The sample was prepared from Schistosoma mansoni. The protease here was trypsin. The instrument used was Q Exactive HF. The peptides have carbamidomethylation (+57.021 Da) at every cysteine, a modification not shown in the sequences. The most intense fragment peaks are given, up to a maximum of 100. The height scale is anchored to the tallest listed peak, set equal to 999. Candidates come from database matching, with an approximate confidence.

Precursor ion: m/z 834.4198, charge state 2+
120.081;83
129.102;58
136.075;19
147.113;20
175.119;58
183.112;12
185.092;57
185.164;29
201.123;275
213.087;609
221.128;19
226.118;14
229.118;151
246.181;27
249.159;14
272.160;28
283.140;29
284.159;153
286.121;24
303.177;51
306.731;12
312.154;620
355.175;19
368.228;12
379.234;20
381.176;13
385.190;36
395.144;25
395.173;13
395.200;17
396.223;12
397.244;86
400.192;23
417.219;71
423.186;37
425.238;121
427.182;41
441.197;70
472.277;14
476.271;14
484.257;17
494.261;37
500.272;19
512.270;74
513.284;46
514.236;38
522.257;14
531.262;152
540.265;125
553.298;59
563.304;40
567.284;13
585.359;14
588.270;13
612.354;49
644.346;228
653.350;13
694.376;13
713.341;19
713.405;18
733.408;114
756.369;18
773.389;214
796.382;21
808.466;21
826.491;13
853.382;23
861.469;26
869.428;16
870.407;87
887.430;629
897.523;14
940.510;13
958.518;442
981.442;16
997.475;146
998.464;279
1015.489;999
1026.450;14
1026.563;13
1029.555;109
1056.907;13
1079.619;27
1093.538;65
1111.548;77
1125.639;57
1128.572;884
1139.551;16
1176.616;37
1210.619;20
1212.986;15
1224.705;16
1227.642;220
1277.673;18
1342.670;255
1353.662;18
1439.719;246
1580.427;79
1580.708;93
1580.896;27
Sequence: DLPDVIQNELNNQR [almost certain, 99%]
Chemical formula: C69H114N22O26
Error: -1.4 ppm
Fragment ions:
- 175.119: y1
- 303.177: y2
- 417.219: y3
- 531.262: y4
- 644.346: y5
- 773.389: y6
- 887.430: y7
- 1015.489: y8
- 1128.572: y9
- 1227.642: y10
- 1342.670: y11
- 1439.719: y12
- 229.118: b2
- 441.197: b4
- 540.265: b5
- 653.350: b6
- 400.192: y3-17
- 514.236: y4-17
- 756.369: y6-17
- 869.428: y7-18
- 870.407: y7-17
- 997.475: y8-18
- 998.464: y8-17
- 1111.548: y9-17
- 1210.619: y10-17
- 423.186: b4-18
- 522.257: b5-18
- 201.123: a2
- 512.270: a5
- 185.092: int(PD-28)
- 213.087: int(PD)
- 312.154: int(PDV)
- 425.238: int(LPDV)
- 553.298: int(PDVIQ)
Apparently also in the isolation window: VETGIIKPGMVVTFAPQGLSTEVK (3+), giving y1 147.113, y2 246.181, y4 476.271, b5 500.272, y5 563.304, y7 733.408, y8 861.469, y9 958.518, b10 1026.563, y10 1029.555, y11 1176.616, b12 1224.705, y12 1277.673